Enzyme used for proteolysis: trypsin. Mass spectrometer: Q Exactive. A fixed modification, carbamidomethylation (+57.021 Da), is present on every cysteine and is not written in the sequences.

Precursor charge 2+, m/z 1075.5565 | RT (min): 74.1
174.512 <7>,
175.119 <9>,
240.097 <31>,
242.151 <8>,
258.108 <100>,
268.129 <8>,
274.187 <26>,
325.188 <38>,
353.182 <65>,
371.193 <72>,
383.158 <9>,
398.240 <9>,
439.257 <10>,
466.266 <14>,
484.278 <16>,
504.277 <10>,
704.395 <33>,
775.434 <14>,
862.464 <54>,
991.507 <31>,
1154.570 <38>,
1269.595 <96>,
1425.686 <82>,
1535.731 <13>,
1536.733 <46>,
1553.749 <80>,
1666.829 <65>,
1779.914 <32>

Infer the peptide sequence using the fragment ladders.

Since the precursor at m/z 1075.5565 has charge 2+, its neutral mass is 2149.098 Da.

y series, C-terminal end first, starting from the mass of water plus a proton (19.018):
y1 175.119: +156.101 = R
y2 274.187: +99.068 = V
y4 504.277: +230.090 = possibly E + T, or M + V (order not shown)
y6 704.395: +200.118 = possibly L/I + S, or T + V (order not shown)
y7 775.434: +71.039 = A
y8 862.464: +87.030 = S
y9 991.507: +129.043 = E
y10 1154.570: +163.063 = Y
y11 1269.595: +115.025 = D
y 1425.686: +156.091 = possibly R, or G + V (order not shown)
y 1553.749: +128.063 = Q
y 1666.829: +113.080 = L/I
y 1779.914: +113.085 = L/I
MH+ exceeds the last y ion by 370.19, corresponding to a gap (residues unknown)

b ladder (N-terminus first), start = proton (1.007):
b2 258.108: +257.101 = possibly A + W, or C(+57.02) + P, or E + Q (order not shown)
b3 371.193: +113.085 = L/I
b4 484.278: +113.085 = L/I

Putting the steps together: [257.101 Da]LLLQ[156.091 Da]DYESA[200.118 Da][230.090 Da]VR. This is not a full sequence. L is written for L/I.

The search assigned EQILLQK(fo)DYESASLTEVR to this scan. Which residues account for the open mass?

Gap 257.101 -> EQ (257.101)
Gap 156.091 -> K(fo) (156.090)
Gap 200.118 -> SL (200.116)
Gap 230.090 -> TE (230.090)
Calculated mass 2149.090 Da; observed 2149.098 Da.

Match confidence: very likely
Interpreted peaks:
ion	m/z
y1	175.12
y2	274.19
y4	504.28
y6	704.40
y7	775.43
y8	862.46
y9	991.51
y10	1154.57
y11	1269.60
y12	1425.69
y13	1553.75
y14	1666.83
y15	1779.91
b2	258.11
b3	371.19
b4	484.28
y13-H2O	1535.73
y13-NH3	1536.73
b2-H2O	240.10
b3-H2O	353.18
b4-H2O	466.27
internal QI	242.15
internal LQK(fo)	398.24